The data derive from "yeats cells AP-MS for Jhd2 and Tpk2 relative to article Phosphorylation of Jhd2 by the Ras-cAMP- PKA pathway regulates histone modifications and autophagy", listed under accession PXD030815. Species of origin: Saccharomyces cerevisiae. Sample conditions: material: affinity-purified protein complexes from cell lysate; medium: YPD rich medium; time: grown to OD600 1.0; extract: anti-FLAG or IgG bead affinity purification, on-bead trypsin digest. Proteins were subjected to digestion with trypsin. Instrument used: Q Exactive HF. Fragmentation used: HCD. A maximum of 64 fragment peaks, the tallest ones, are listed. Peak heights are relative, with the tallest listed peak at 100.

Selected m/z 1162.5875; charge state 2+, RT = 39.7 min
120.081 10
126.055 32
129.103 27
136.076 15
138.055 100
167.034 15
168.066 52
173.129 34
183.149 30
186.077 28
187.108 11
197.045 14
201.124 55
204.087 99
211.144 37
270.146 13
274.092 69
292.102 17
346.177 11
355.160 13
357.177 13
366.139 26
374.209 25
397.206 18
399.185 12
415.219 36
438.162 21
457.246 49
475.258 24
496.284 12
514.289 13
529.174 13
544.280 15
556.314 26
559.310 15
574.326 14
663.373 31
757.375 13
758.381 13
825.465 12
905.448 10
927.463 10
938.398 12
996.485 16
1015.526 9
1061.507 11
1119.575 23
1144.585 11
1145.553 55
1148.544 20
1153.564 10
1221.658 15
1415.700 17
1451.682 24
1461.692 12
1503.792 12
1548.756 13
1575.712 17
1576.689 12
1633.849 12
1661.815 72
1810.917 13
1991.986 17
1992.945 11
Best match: TVVDVSADTTNPHNPIPIYTVA
Est. probability: 0.90
Elemental formula: C103H162N26O35
Intensity explained: 26%
Protein match: Saccharopine dehydrogenase [NAD(+), L-lysine-forming] (LYS1, P38998)
Residues: 274-295
Species: Saccharomyces cerevisiae
Residues the ladder does not order: T1-V2, V3-D4, S6-N11, P12-N14, P15-I16, P17-A22
Assignments:
136.076,immonium Y
173.129,a2+
201.124,b2+
374.209,int(PIY)
397.206,b4-H2O+
415.219,b4+
475.258,int(PIYT)
496.284,b5-H2O+
514.289,b5+
574.326,int(PIYTV)
663.373,y6+
1221.658,y11+
1451.682,b14+
1661.815,b16+
1810.917,y17+